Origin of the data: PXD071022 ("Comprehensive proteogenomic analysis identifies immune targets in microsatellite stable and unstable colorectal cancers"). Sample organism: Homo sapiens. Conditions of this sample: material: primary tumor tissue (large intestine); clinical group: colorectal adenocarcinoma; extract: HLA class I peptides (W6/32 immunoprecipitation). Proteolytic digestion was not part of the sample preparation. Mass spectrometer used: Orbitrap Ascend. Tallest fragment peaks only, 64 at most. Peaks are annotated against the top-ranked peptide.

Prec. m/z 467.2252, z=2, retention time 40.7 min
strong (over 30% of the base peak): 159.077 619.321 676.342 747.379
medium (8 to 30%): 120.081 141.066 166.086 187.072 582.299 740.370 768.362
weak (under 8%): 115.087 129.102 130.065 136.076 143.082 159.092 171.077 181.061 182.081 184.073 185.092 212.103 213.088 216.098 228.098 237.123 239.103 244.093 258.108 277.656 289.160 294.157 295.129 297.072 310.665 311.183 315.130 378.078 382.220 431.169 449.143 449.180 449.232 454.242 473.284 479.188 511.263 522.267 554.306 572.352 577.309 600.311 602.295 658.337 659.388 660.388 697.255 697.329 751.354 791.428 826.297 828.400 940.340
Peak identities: 115.09 (internal AA-CO), 120.08 (immonium F), 143.08 (internal AA), 159.08 (a2), 166.09 (y1), 187.07 (b2), 237.12 (y2), 258.11 (b3), 311.18 (internal GPR), 315.13 (b4), 382.22 (internal AGPR), 454.24 (internal PREA), 522.27 (y4), 602.30 (y5-NH3), 619.32 (y5), 658.34 (y6-H2O), 676.34 (y6), 697.33 (b7), 740.37 (a8), 747.38 (y7), 768.36 (b8)
First choice: DAAGPREAF
Conf.: high
PTMs: none | Monoisotopic mass: 932.4352 Da | Mass error: +0.7 ppm | Intensity explained: 76% | Cleavages seen: 6 of 8 | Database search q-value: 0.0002 | Protein: SCAN domain-containing protein 1 (SCAND1, P57086) | Location: 118-126 | Taxon: Homo sapiens | Neutral mass: 932.436 Da